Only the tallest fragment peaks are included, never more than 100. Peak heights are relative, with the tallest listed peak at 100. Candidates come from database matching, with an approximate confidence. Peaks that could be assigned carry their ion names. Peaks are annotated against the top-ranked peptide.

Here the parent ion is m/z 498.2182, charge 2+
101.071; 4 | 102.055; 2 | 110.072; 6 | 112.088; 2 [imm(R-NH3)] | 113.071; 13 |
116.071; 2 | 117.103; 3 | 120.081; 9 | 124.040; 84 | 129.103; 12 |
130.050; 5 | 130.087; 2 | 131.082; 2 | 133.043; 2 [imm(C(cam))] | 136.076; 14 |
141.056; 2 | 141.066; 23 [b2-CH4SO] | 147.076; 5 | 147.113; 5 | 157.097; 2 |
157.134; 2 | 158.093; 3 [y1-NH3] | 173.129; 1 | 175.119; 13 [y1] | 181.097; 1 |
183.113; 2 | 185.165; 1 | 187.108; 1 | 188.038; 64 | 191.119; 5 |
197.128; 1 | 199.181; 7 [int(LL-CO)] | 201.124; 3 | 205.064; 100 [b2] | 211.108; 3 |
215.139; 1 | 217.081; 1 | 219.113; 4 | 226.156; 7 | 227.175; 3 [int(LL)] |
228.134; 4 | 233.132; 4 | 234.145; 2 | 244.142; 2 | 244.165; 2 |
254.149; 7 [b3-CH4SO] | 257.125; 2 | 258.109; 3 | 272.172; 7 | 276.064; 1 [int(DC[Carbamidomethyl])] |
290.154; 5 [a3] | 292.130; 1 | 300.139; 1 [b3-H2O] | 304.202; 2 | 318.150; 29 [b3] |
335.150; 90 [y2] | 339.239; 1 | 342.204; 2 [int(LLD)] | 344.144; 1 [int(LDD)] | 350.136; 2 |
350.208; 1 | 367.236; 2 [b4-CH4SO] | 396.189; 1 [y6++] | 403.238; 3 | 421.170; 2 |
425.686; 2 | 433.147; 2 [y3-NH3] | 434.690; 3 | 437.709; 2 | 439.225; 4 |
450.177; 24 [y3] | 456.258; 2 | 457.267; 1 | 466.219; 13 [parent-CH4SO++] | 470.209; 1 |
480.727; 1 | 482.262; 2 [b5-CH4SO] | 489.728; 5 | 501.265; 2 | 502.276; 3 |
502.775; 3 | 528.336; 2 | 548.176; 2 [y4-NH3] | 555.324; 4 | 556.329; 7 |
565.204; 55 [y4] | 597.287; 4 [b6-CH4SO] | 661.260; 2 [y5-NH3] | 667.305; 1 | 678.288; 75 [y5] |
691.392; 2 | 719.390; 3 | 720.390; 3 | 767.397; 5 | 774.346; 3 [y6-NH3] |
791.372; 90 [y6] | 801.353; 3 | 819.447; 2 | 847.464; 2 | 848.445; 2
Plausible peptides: {"GM[Oxidation]LLDDC[Carbamidomethyl]R": 0.99}
Error: +0.6 ppm
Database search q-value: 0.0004
From protein: L-ornithine 5-monooxygenase (pvdA, A0AAW9D659)
Protein positions: 50-57
Residues whose order the peaks leave open: G1-M2

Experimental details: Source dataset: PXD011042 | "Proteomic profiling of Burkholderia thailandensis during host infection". The study's record names Homo sapiens and Burkholderia thailandensis. Recorded for this sample: extract: total lysate (input); fraction: gel band 10. Digest: trypsin. These spectra were measured on Q Exactive.